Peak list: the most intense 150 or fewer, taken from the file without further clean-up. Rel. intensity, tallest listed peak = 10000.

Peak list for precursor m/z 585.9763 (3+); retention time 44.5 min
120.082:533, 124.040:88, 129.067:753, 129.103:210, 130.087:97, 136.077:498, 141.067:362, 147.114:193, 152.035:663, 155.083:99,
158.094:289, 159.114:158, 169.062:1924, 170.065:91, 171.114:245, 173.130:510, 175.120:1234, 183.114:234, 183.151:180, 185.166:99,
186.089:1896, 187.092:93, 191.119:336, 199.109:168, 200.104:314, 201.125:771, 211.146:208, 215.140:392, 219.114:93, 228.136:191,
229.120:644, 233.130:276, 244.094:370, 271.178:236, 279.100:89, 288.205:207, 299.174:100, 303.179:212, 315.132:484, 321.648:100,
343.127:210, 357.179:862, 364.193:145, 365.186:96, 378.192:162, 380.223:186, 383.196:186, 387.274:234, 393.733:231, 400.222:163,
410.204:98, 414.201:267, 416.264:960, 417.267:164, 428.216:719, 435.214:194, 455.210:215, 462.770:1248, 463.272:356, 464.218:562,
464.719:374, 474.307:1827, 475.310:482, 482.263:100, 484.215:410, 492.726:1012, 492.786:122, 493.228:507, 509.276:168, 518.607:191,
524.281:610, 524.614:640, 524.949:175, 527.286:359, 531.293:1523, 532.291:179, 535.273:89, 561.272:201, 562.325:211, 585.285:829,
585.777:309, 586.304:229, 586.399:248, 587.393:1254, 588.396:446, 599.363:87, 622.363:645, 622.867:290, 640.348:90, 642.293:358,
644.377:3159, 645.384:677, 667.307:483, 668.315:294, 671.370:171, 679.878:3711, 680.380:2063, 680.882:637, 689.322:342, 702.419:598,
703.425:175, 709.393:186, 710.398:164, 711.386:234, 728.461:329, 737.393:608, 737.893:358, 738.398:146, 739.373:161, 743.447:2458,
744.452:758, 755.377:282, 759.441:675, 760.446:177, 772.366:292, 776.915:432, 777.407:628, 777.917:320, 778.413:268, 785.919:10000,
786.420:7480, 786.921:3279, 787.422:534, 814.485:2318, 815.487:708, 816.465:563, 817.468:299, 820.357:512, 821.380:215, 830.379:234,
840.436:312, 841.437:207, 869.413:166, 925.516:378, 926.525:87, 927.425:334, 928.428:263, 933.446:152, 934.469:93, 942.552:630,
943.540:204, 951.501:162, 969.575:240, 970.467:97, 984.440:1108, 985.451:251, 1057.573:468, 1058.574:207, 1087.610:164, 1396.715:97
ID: GQPDDRGTINDISVLR
Certainty: almost certain
Modified residues: none; Calculated mass: 1754.8911 Da; Share of listed intensity explained: 52%; Bonds covered: 11 of 15; From protein: Alanyl-tRNA editing protein Aarsd1 (AARSD1, Q9BTE6); Location: 56-71; Taxon: Homo sapiens; Neutral mass: 1754.907 Da; Order taken from the database: G1-Q2, G7-I9, D11-I12
Matched peaks:
- 785.92: y14^2
- 786.42: y14^2+i
- 679.88: y12^2
- 786.92: y14^2+2i
- 680.38: y12^2+i
- 169.06: b2-17
- 186.09: b2
- 474.31: y4
- 175.12: y1
- 201.13: internal IS
- 622.36: y11^2
- 229.12: internal DI
- 524.61: y14^3+i
- 680.88: y12^2+2i
- 777.41: y14-17^2
- 524.28: y14^3
- 737.39: y13^2
- 702.42: y6
- 816.47: y7
- 787.42: y14^2+3i
- 173.13: internal IS-28
- 475.31: y4+i
- 776.92: y14-18^2
- 484.22: internal PDDR
- 215.14: internal TI
- 642.29: internal PDDRGT
- 737.89: y13^2+i
- 817.47: y7+i
- 622.87: y11^2+i
- 158.09: a2
- 271.18: y2-17
- 387.27: y3
- 183.11: internal IS-18
- 288.21: y2
- 228.14: internal IN
- 524.95: y14^3+2i
- 703.43: y6+i
- 671.37: y12-17^2
- 1087.61: y10
- 400.22: y7-17^2
- 738.40: y13^2+2i
- 187.09: b2+i
- 170.07: b2-17+i

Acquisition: The origin of the sample is Homo sapiens. Fragmentation technique: HCD.